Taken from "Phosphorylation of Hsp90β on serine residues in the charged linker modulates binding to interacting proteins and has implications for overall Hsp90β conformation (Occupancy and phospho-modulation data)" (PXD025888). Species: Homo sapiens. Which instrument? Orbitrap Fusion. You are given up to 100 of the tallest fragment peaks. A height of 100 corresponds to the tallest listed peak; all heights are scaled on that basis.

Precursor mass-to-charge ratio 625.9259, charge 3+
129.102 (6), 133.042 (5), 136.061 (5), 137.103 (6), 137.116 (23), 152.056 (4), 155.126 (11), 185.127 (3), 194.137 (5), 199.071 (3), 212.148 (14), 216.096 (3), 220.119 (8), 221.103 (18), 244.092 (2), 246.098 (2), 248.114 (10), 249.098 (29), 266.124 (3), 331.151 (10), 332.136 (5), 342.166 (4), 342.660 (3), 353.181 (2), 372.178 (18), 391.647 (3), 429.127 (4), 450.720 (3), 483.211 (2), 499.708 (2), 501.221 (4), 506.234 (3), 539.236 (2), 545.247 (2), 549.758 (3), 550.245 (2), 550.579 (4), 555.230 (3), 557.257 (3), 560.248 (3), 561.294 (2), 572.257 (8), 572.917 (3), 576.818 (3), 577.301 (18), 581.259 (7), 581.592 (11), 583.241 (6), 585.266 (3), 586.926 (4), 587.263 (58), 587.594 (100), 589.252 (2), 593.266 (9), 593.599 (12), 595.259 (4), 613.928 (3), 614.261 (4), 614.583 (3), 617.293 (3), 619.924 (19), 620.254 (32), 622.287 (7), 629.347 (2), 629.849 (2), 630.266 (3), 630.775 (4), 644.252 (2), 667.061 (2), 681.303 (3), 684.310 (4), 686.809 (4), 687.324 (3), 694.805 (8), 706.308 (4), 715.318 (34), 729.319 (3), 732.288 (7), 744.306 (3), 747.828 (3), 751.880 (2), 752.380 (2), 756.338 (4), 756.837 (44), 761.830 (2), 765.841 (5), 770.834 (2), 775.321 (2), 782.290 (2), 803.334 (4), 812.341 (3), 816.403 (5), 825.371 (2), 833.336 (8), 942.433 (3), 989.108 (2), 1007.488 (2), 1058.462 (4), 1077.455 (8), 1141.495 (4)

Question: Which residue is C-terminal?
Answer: K (lysine).

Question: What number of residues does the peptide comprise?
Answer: Its length is 15 residues.

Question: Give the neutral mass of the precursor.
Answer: 1874.756 Da, where the mass equals 3 times (m/z − 1.00728).

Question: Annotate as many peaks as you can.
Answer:
y1 +K[+8.0142] 155.126
y2 +G 212.148
y3 +C[+57.0215] 372.178
y4 +E 501.221
y5 +A 572.257
y6 +C[+57.0215] 732.288
y7 +T 833.336
y9 +PF 1077.455
y9^2+ 539.236
y10^2+ +R[+10.0083] 622.287
y11^2+ +E 686.809
y12^2+ +G 715.318
y14^3+ +HT[+79.9663] 583.241
b2 +QH 266.124
y1-18 137.116
y2-18 194.137
y4-18 483.211
y5-17 555.230
y12-18^2+ 706.308
y13-98^2+ 756.837
y14-98^2+ 825.371
b2-18 248.114
b2-17 249.098
b3-18 429.127
b6-17 782.290
b6-17^2+ 391.647
b14-98^2+ 812.341
prec-98^3+ 593.266
prec-18^3+ 619.924
prec-17^3+ 620.254
GER[+10.0083] internal 353.181
immonium C(cam) 133.042
prec-98^3+ isotope 593.599

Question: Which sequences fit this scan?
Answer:
  QHT[+79.9663]GER[+10.0083]PFTC[+57.0215]AEC[+57.0215]GK[+8.0142]	99%